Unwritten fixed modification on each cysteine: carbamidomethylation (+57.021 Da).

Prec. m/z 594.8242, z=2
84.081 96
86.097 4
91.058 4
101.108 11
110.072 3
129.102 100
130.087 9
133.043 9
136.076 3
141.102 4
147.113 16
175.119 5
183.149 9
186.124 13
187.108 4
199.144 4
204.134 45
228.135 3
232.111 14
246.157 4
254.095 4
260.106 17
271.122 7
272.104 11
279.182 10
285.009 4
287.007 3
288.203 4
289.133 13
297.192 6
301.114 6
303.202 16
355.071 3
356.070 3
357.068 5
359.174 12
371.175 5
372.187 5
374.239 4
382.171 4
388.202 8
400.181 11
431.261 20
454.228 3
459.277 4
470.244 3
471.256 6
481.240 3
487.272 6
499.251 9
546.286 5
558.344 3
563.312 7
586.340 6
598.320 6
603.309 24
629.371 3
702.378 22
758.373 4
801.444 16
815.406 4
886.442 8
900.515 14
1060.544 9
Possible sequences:
  KCVVVGDGAVGK [very strong]
PTMs: only the fixed ones; Theoretical neutral mass: 1187.6332 Da; Precursor neutral mass: 1187.634 Da
Peak labels: 129.102 y1-H2O, 84.081 Imm-K-NH3, 204.134 y2, 603.309 y7, 702.378 y8, 431.261 y5, 260.106 internal CV, 801.444 y9, 303.202 y3, 147.113 y1, 232.111 internal CV-CO, 900.515 y10, 186.124 y2-H2O, 289.133 b2, 359.174 internal CVV, 101.108 a1, 272.104 b2-NH3, 133.043 Imm-C(cam), 1060.544 y11, 130.087 y1-NH3, 886.442 b9, 388.202 b3, 271.122 b2-H2O, 301.114 internal GDGA, 487.272 b4, 586.340 b5, 371.175 b3-NH3, 546.286 y6, 815.406 b8, 459.277 a4, 374.239 y4, 199.144 internal VV, 187.108 y2-NH3, 558.344 a5, 470.244 b4-NH3, 228.135 internal GAV

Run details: The sample comes from Homo sapiens. Conditions of this sample: material: lung tissue; clinical group: lung squamous cell carcinoma tumor; method: label-free LC-MS/MS, Q Exactive, basic reversed-phase fractionation; fraction: bRPLC fraction 03. Fragmentation was carried out by HCD.